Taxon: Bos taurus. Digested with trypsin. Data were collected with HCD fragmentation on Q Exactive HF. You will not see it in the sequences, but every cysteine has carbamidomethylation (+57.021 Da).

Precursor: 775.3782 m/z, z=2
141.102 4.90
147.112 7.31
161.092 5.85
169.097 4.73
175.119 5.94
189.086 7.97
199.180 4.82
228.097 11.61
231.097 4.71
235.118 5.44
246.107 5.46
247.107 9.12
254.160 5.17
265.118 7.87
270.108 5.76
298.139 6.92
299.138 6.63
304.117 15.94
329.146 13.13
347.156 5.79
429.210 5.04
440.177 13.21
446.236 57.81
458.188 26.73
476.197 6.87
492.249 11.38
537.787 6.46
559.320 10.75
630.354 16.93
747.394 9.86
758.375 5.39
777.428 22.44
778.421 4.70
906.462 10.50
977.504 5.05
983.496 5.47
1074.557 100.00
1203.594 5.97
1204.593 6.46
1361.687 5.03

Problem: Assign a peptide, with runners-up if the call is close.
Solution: TSGTEPAEFALPSSR (confident)

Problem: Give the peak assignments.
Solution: 175.119 [y1], 446.236 [y4], 559.320 [y5], 630.354 [y6], 777.428 [y7], 906.462 [y8], 977.504 [y9], 1074.557 [y10], 537.787 [y10(2+)], 1203.594 [y11], 1361.687 [y13], 189.086 [b2], 246.107 [b3], 347.156 [b4], 476.197 [b5], 429.210 [y4-NH3], 228.097 [b3-H2O], 329.146 [b4-H2O], 458.188 [b5-H2O], 161.092 [a2], 141.102 [int PA-CO], 169.097 [int PA], 231.097 [int TE], 298.139 [int EPA], 1204.593 [y11 isotope]